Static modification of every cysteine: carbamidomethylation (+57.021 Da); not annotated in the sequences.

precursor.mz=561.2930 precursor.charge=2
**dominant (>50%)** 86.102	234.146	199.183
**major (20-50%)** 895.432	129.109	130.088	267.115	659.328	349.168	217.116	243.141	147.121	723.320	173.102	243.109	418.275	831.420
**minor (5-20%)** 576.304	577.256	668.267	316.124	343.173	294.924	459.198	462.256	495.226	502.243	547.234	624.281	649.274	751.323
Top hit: IITAM[+15.9949]NLDSK
Probability: 99%
Could also be: none
Molecular formula: C47H84N12O17S
Calculated mass: 1120.5798 Da
Error: -7.5 ppm
Intensity explained: 39%
Residues whose order the peaks leave open: T3-A4, S9-K10
Labelled peaks: 130.088 is y1-NH3 | 199.183 is a2 | 217.116 is y2-NH3 | 234.146 is y2 | 349.168 is y3 | 462.256 is y4 | 576.304 is y5 | 723.320 is y6 | 831.420 is y8-CH4SO | 895.432 is y8

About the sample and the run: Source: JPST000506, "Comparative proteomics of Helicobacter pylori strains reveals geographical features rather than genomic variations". Sample details: organism: Helicobacter pylori. For digestion, trypsin was used.